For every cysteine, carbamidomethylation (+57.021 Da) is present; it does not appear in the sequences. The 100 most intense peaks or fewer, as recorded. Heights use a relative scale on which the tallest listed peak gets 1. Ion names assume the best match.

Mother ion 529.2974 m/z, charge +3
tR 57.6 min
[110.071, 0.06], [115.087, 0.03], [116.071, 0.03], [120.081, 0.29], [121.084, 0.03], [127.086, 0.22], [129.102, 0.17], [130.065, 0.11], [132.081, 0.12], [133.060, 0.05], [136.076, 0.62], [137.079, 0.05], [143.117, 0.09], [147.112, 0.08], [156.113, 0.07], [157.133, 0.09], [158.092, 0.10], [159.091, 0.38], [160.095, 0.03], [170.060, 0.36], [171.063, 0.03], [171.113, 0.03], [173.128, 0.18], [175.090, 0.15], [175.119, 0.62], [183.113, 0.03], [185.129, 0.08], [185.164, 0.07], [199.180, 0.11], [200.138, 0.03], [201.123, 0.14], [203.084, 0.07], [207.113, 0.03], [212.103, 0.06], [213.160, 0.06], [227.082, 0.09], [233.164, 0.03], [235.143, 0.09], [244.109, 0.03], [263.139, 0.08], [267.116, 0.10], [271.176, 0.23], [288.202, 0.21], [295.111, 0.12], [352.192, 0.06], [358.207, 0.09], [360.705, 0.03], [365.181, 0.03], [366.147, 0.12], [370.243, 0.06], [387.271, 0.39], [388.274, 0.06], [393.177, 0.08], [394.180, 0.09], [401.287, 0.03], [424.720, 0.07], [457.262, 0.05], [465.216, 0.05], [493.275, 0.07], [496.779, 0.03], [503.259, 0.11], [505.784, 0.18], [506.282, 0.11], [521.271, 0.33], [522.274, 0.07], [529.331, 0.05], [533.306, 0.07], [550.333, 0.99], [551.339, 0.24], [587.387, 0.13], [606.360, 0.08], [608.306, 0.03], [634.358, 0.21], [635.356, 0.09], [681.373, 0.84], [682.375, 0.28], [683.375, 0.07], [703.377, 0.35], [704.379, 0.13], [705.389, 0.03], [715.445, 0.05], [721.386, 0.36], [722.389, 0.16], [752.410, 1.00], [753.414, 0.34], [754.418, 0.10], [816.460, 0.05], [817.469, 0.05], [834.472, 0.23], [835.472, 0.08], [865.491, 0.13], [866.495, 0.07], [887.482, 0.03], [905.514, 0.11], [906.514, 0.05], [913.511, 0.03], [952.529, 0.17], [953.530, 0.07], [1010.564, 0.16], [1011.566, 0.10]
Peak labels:
175.12 y1+ +R
288.20 y2+ +I
387.27 y3+ +V
550.33 y4+ +Y
681.37 y5+ +M
752.41 y6+ +A
865.49 y7+ +I
952.53 y8+ +S
533.31 y9++ +I
358.21 b4+
521.27 b5+ +Y
634.36 b6+ +I
721.39 b7+ +S
834.47 b8+ +I
905.51 b9+ +A
158.09 y1-NH3+
271.18 y2-NH3+
370.24 y3-NH3+
503.26 b5-H2O+
703.38 b7-H2O+
352.19 b7-H2O++
816.46 b8-H2O+
493.28 a5+
606.36 a6+
157.13 internal IA-CO
173.13 internal IS-CO
175.09 internal AM-CO
183.11 internal IS-H2O
185.13 internal IA
185.16 internal VI-CO
201.12 internal IS
203.08 internal AM
213.16 internal VI
235.14 internal YV-CO
263.14 internal YV
267.12 internal MY-CO
295.11 internal MY
366.15 internal AMY
393.18 internal GTAY
394.18 internal MYV
465.22 internal AMYV
136.08 imm Y
137.08 imm Y 13C
388.27 y3+ 13C
522.27 b5+ 13C
551.34 y4+ 13C
635.36 b6+ 13C
682.38 y5+ 13C
683.38 y5+ 13C2
704.38 b7-H2O+ 13C
705.39 b7-H2O+ 13C2
722.39 b7+ 13C
753.41 y6+ 13C
754.42 y6+ 13C2
817.47 b8-H2O+ 13C
835.47 b8+ 13C
866.50 y7+ 13C
906.51 b9+ 13C
953.53 y8+ 13C
Match: KGTAYISIAMYVIR (0.99)
Modified residues: none
Calculated monoisotopic mass: 1584.8698 Da
Precursor mass error: +0.4 ppm
Explained intensity: 75%
Bond coverage: 10 of 13
From protein: Iron starvation induced protein (ISIP2A, B7FYL2)
Location: 257-270
Measured neutral mass: 1584.870 Da
Order not shown by the fragments: K1-A4

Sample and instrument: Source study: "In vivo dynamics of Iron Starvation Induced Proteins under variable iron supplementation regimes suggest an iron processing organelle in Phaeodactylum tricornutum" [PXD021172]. organism=Phaeodactylum tricornutum. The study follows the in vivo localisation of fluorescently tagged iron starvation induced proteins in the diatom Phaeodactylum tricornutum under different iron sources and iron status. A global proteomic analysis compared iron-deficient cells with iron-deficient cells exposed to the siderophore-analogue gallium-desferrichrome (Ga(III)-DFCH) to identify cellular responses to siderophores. The sample was digested using trypsin. MS/MS acquired on Q Exactive Plus.